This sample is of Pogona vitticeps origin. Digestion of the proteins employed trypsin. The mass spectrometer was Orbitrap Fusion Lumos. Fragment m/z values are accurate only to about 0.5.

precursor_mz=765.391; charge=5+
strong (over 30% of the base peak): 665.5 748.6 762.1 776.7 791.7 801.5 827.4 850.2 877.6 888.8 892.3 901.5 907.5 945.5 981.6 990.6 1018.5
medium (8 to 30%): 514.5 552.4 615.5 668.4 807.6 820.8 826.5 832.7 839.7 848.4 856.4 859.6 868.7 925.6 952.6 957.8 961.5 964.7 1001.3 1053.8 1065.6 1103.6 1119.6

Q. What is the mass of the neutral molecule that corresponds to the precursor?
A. In daltons, 3821.919, from (m/z − 1.00728) × 5.

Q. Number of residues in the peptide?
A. It has 36 residues.

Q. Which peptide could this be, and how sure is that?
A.
1. AITHELPDLLGSVGQGKKPSVLSC[Carbamidomethyl]DTTGC[Carbamidomethyl]GETPKNR, 99%

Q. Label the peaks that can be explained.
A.
990.6 b(9)
877.6 b(8)
907.5 y(26)+++
665.5 b(6)
1018.5 y(9)
888.8 y(25)+++
801.5 y(7)
945.5 y(27)+++
762.1 prec-H2O^5
961.5 y(8)
514.5 y(4)
552.4 b(5)
1119.6 y(10)
826.5 y(23)+++
807.6 y(22)+++
868.7 b(25)+++
1103.6 b(10)
668.4 y(12)++
615.5 y(5)

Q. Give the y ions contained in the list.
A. y4, y5, y7, y8, y9, y10, y12, y22, y23, y25, y26 and y27.

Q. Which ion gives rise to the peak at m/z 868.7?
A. m/z 868.7: b(25)+++, the first 25 residues (AITHELPDLLGSVGQGKKPSVLSCD), charge 3+.

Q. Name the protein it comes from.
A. Sarcalumenin isoform X1 (SRL, A0ABM5F115), residues 942 to 977.

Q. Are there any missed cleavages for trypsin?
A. The sequence shows 2: after K17 and K34.